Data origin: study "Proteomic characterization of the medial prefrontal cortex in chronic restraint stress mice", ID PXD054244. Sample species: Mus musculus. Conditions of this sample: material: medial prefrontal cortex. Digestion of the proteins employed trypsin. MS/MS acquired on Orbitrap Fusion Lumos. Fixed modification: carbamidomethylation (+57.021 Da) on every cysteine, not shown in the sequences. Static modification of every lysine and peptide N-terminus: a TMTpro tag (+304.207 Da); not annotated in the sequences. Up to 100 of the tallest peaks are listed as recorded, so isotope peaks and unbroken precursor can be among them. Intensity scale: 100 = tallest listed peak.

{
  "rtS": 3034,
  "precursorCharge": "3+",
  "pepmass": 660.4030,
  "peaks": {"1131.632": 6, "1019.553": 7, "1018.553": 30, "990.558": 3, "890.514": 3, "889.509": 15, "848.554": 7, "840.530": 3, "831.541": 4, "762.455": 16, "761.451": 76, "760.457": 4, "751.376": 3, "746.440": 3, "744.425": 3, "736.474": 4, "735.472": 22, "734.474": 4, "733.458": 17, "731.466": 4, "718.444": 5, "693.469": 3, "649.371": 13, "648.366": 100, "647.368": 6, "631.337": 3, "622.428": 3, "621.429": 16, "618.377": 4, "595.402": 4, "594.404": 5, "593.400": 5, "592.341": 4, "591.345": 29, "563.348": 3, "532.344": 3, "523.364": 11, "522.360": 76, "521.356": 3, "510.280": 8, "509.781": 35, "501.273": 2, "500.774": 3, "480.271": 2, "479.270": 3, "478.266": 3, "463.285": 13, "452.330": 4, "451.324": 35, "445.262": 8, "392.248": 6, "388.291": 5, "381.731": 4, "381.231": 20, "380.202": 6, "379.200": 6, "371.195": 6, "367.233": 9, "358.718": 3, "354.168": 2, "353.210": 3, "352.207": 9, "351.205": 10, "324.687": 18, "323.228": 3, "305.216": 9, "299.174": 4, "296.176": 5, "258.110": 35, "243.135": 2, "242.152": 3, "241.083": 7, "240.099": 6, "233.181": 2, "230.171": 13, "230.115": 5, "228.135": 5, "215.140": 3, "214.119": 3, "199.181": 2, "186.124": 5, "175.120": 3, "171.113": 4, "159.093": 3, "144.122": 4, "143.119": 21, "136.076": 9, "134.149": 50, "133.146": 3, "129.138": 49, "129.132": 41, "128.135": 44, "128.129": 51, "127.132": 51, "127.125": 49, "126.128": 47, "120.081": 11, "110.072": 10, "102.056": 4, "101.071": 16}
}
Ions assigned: 451.324 -> y1 | 522.360 -> y2 | 621.429 -> y3 | 735.472 -> y4 | 848.554 -> y5 | 392.248 -> b1 | 463.285 -> b2 | 591.345 -> b3 | 648.366 -> b4 | 761.451 -> b5 | 889.509 -> b6 | 1018.553 -> b7 | 1131.632 -> b8 | 718.444 -> y4-NH3 | 631.337 -> b4-NH3 | 744.425 -> b5-NH3 | 563.348 -> a3 | 733.458 -> a5 | 990.558 -> a7 | 143.119 -> int. GI-CO | 171.113 -> int. GI | 186.124 -> int. NV-CO | 214.119 -> int. NV | 215.140 -> int. EL-CO | 228.135 -> int. LN | 230.115 -> int. QE-CO | 240.099 -> int. QE-H2O | 242.152 -> int. IQ | 243.135 -> int. EL | 258.110 -> int. QE | 299.174 -> int. QGI | 371.195 -> int. IQE | 101.071 -> immonium Q | 102.056 -> immonium E | 305.216 -> whole tag | 126.128 -> reporter | 127.125 -> reporter | 127.132 -> reporter | 128.129 -> reporter | 128.135 -> reporter | 129.132 -> reporter | 129.138 -> reporter | 133.146 -> reporter | 134.149 -> reporter | 144.122 -> int. GI-CO isotope | 452.330 -> y1 isotope | 523.364 -> y2 isotope | 622.428 -> y3 isotope | 649.371 -> b4 isotope | 736.474 -> y4 isotope | 762.455 -> b5 isotope | 890.514 -> b6 isotope | 1019.553 -> b7 isotope
What it could be:
#1 SAQGIQELLNVAK (very strong)
Monoisotopic mass: 1978.1708 Da
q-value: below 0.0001
Protein match: Ectonucleoside triphosphate diphosphohydrolase 6 (Entpd6, Q3U0P5)
Precursor neutral mass: 1978.187 Da